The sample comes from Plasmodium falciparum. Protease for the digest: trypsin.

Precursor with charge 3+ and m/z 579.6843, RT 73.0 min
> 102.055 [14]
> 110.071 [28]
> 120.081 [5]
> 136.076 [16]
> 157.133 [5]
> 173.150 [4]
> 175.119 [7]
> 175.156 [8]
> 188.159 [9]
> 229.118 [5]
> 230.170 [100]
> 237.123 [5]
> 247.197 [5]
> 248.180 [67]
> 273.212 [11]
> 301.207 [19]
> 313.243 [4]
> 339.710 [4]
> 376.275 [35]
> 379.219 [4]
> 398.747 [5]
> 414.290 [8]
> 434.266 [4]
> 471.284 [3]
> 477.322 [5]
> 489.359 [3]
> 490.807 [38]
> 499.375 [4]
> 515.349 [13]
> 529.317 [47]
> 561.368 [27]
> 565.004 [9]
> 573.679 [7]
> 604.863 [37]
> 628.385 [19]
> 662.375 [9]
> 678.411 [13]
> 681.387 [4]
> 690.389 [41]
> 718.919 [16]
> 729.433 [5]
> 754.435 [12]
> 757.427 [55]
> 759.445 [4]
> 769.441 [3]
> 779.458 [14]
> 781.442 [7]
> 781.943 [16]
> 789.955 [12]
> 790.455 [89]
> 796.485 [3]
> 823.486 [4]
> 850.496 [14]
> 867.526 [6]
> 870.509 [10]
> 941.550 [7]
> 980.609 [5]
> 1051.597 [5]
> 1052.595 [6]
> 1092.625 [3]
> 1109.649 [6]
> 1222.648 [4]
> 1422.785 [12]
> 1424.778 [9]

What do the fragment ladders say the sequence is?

Given a precursor m/z of 579.6843 and a charge of 3+, the neutral mass equals 1736.031 Da.

y ladder, starting at 19.018 for water plus a proton, read from the C-terminus:
y1 376.275: +357.257 = K(+229.16)
y(n) 796.485: +420.210 = an open gap
y(n) 867.526: +71.041 = A
y(n) 980.609: +113.083 = L/I
y(n) 1109.649: +129.040 = E
From: last y ion; to: whole peptide (MH+); difference: 627.39 = an open gap

Take a proton (1.007) as the start and read the b series from the N-terminus:
b1 301.207: +300.200 = A with the terminal +229.16
b2 414.290: +113.083 = L/I
b3 529.317: +115.027 = D
b4 628.385: +99.068 = V
b5 757.427: +129.042 = E
b6 870.509: +113.082 = L/I
b7 941.550: +71.041 = A

What the steps support is [TMT6plex]-ALDVELA[420.210 Da]K[TMT6plex]; they leave the rest open. L = Leu or Ile.

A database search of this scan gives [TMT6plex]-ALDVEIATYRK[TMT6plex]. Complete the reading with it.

420.210 = TYR (calculated 420.212)
Total: 1736.024 Da calculated, 1736.031 Da from the precursor.

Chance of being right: 0.99
Identified fragments: 102.055 (immonium E), 136.076 (immonium Y), 229.118 (internal-LD), 230.170 (cleaved tag), 273.212 (a1), 301.207 (b1), 339.710 (y3-NH3++), 376.275 (y1), 398.747 (y4++), 414.290 (b2), 434.266 (y5++), 490.807 (y6++), 515.349 (y2-NH3), 529.317 (b3), 573.679 (prec-H2O+++), 604.863 (y8++), 628.385 (b4), 662.375 (y9++), 678.411 (y3-NH3), 681.387 (b10++), 718.919 (y10++), 729.433 (a5), 757.427 (b5), 779.458 (y4-NH3), 796.485 (y4), 850.496 (y5-NH3), 867.526 (y5), 870.509 (b6), 941.550 (b7), 980.609 (y6), 1092.625 (y7-NH3), 1109.649 (y7)